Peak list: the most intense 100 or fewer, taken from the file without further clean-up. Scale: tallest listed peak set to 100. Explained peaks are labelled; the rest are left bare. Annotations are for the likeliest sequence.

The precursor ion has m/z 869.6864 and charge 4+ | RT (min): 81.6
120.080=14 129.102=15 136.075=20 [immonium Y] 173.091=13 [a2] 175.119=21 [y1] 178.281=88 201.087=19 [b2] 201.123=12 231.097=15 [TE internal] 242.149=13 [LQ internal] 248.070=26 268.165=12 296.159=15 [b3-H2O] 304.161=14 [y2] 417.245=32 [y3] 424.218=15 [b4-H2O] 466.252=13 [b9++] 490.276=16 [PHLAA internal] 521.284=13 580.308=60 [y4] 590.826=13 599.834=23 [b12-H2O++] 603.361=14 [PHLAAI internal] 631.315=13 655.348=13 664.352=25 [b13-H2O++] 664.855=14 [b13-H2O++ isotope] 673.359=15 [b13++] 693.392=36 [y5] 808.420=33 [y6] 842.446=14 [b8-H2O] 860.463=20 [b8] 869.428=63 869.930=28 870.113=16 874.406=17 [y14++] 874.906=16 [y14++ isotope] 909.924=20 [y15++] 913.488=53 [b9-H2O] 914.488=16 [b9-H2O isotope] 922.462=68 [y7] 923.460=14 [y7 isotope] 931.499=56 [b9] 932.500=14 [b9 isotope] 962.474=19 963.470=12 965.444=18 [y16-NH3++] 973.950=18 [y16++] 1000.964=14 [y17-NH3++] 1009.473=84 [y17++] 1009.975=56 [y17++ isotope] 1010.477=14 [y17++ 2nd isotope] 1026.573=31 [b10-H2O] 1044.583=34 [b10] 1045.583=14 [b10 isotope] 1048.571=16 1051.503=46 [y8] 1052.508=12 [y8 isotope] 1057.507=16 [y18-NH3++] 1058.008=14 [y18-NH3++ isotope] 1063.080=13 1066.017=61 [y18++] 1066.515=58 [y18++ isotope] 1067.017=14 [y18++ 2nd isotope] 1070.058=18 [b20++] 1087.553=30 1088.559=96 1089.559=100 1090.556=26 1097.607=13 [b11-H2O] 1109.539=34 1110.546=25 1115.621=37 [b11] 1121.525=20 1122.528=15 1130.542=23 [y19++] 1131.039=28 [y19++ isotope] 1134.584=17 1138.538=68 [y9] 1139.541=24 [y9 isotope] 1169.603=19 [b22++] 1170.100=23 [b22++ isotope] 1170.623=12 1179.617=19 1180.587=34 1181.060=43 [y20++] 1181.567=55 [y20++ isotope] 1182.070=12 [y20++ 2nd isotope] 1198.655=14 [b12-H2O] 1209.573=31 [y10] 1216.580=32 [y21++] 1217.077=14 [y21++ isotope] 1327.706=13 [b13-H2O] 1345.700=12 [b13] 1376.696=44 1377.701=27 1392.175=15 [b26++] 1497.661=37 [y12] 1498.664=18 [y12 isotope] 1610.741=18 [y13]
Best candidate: EALQPHLAAIATELAQAHIC[Carbamidomethyl]QASENDLYLER
Confidence: high
Other possibilities: nothing close
Modified residues: carbamidomethylation on C20 | Chemical formula: C150H239N43O50S | Theoretical neutral mass: 3474.7202 Da | Precursor error: -1.1 ppm | Intensity explained: 67% | Observed mass: 3474.716 Da

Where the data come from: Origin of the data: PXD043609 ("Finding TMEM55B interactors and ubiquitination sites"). Species of origin: Homo sapiens. Recorded for this sample: strain: U2OS; material: cells; genotype: overexpression of TMEM55B-GFP; extract: GFP immunoprecipitation, gel bands. Cleaved with trypsin. Acquired on Orbitrap Fusion Lumos with HCD.